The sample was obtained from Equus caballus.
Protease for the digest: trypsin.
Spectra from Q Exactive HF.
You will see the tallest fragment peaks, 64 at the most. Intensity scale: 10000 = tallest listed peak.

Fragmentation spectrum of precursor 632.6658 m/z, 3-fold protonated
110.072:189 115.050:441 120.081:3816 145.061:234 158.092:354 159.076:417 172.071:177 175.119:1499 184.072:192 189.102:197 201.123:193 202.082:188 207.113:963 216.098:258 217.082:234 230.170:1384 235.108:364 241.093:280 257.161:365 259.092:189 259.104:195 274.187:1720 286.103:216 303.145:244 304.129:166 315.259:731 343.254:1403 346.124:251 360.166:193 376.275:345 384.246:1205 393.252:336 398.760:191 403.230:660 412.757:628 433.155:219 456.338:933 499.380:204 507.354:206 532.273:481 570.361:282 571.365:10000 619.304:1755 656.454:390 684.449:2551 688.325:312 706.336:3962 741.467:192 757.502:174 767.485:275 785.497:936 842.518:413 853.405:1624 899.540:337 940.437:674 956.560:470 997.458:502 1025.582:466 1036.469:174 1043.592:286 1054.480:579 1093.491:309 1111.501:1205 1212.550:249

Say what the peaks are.
571.365 b3 | 706.336 y6 | 120.081 immonium F | 684.449 b4 | 619.304 y5 | 274.187 y2 | 853.405 y7 | 175.119 y1 | 343.254 b1 | 230.170 whole tag | 1111.501 y11 | 207.113 SF-28 internal | 785.497 b5 | 456.338 b2 | 315.259 a1 | 940.437 y8 | 403.230 y3 | 1054.480 y10 | 997.458 y9 | 532.273 y4 | 956.560 b8 | 1025.582 b9-18 | 115.050 GG internal | 159.076 TG internal | 842.518 b6 | 656.454 a4 | 257.161 y2-17 | 235.108 SF internal | 158.092 y1-17 | 899.540 b7 | 688.325 y6-18 | 1093.491 y11-18 | 1043.592 b9 | 767.485 b5-18 | 216.098 TGG internal | 346.124 SEE internal | 1212.550 y12 | 145.061 GS internal | 217.082 SE internal | 433.155 SSEE internal | 259.104 GGGS internal | 184.072 GGS-18 internal | 259.092 EE internal | 202.082 GGS internal | 172.071 GGG internal | 1036.469 y10-18 | 757.502 a5

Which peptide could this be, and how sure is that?
[+229.1629]-IIDITGGGSFSSEEVR, probability 99%

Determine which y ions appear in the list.
y1, y2, y3, y4, y5, y6, y7, y8, y9, y10, y11 and y12.

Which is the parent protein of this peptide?
phosphorylase kinase (PHKG1, A0A9L0QY46), residues 50 to 65.